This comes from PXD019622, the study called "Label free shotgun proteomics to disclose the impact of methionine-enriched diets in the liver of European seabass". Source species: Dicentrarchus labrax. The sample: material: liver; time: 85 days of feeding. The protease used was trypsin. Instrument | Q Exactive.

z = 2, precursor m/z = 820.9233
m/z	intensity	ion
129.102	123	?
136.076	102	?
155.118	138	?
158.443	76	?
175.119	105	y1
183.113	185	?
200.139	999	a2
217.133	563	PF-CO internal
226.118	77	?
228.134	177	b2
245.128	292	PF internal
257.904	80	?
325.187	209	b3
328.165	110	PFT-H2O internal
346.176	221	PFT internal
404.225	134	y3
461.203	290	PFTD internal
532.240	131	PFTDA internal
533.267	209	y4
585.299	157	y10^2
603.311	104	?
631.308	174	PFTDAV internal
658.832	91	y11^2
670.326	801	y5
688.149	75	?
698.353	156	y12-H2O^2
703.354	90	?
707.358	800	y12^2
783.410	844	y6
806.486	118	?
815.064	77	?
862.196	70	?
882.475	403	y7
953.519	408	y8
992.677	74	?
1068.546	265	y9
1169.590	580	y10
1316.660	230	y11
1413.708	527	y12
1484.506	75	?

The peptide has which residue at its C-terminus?
Arginine, i.e. R.

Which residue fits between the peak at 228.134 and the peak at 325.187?
A gap of 97.053 fits proline (P), residue mass 97.053.

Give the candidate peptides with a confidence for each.
NLPFTDAVIHETQR
Confidence: 0.99
Other contenders: nothing close

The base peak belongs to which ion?
That's a2 at m/z 200.139, in other words the first 2 residues (NL), charge 1+, minus CO.

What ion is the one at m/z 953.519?
The ion y8 gives the peak at m/z 953.519; it corresponds to the last 8 residues (AVIHETQR), charge 1+.